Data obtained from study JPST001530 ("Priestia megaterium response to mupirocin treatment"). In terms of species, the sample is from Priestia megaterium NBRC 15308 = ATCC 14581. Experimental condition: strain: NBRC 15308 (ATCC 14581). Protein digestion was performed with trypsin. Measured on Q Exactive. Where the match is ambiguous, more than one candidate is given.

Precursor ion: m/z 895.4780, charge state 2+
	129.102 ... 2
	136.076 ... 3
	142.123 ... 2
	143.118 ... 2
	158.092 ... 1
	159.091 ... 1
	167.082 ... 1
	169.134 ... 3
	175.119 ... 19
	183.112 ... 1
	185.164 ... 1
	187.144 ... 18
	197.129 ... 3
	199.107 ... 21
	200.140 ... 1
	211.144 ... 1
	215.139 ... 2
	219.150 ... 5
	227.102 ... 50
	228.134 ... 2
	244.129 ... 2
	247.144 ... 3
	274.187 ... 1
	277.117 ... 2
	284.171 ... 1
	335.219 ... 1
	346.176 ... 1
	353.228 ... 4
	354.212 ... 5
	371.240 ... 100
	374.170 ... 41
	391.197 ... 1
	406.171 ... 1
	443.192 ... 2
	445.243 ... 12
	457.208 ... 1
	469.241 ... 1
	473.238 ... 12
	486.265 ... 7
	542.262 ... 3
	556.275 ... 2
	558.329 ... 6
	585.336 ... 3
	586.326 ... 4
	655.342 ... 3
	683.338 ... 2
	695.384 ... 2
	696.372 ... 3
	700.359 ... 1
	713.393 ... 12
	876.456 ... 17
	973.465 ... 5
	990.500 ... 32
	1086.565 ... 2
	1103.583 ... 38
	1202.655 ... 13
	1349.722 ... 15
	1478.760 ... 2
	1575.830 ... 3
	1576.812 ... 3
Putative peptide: TIPEFVLNYQVDPVR (confidence 99%)
Monoisotopic mass: 1788.9410 Da; Share of listed intensity explained: 89%; Cleavages seen: 13 of 14; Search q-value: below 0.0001; From protein: 3-beta hydroxysteroid dehydrogenase/isomerase family protein (BG04_3850, A0A0B6A6U8); Location: 257-271
Peak annotations:
	129.102 ... 2 ?
	136.076 ... 3 immonium Y
	142.123 ... 2 ?
	143.118 ... 2 ?
	158.092 ... 1 y1-NH3
	159.091 ... 1 ?
	167.082 ... 1 ?
	169.134 ... 3 ?
	175.119 ... 19 y1
	183.112 ... 1 ?
	185.164 ... 1 ?
	187.144 ... 18 a2
	197.129 ... 3 b2-H2O
	199.107 ... 21 internal PE-CO
	200.140 ... 1 internal LN-CO
	211.144 ... 1 internal IP
	215.139 ... 2 b2
	219.150 ... 5 internal FV-CO
	227.102 ... 50 internal PE
	228.134 ... 2 internal LN
	244.129 ... 2 ?
	247.144 ... 3 internal FV
	274.187 ... 1 y2
	277.117 ... 2 internal EF
	284.171 ... 1 ?
	335.219 ... 1 ?
	346.176 ... 1 ?
	353.228 ... 4 y3-H2O
	354.212 ... 5 y3-NH3
	371.240 ... 100 y3
	374.170 ... 41 internal PEF
	391.197 ... 1 internal LNY
	406.171 ... 1 internal NYQ
	443.192 ... 2 ?
	445.243 ... 12 ?
	457.208 ... 1 ?
	469.241 ... 1 y4-NH3
	473.238 ... 12 internal PEFV
	486.265 ... 7 y4
	542.262 ... 3 ?
	556.275 ... 2 ?
	558.329 ... 6 ?
	585.336 ... 3 y5
	586.326 ... 4 internal PEFVL
	655.342 ... 3 ?
	683.338 ... 2 ?
	695.384 ... 2 y6-H2O
	696.372 ... 3 y6-NH3
	700.359 ... 1 ?
	713.393 ... 12 y6
	876.456 ... 17 y7
	973.465 ... 5 y8-NH3
	990.500 ... 32 y8
	1086.565 ... 2 y9-NH3
	1103.583 ... 38 y9
	1202.655 ... 13 y10
	1349.722 ... 15 y11
	1478.760 ... 2 y12
	1575.830 ... 3 ?
	1576.812 ... 3 ?